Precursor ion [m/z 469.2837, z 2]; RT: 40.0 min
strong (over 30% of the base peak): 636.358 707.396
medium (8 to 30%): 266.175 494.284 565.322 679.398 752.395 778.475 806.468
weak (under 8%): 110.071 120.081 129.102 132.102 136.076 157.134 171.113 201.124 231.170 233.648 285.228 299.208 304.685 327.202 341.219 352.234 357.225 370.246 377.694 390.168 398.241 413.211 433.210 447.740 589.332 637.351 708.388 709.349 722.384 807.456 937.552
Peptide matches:
  RSLHAAAVL (confident)
Calculated monoisotopic mass: 936.5505 Da
Precursor error: +2.5 ppm
Intensity explained: 68%
Bonds covered: 6 of 8
Taxon: Homo sapiens
Precursor neutral mass: 936.553 Da
Residues the ladder does not order: R1-L3
Fragment ions: 132.102 -> y1, 231.170 -> y2, 357.225 -> b3, 494.284 -> b4, 565.322 -> b5, 636.358 -> b6, 707.396 -> b7, 806.468 -> b8, 679.398 -> a7, 937.552 -> prec, 171.113 -> int(AV), 201.124 -> int(SL), 110.071 -> immonium H

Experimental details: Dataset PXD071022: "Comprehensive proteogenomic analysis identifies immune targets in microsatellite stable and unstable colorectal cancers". The sample was prepared from Homo sapiens. Sample details: material: primary tumor tissue (colon); clinical group: colorectal adenocarcinoma; extract: HLA class I peptides (W6/32 immunoprecipitation). The peptides went into the measurement without being digested by a protease. Instrument: Orbitrap Ascend.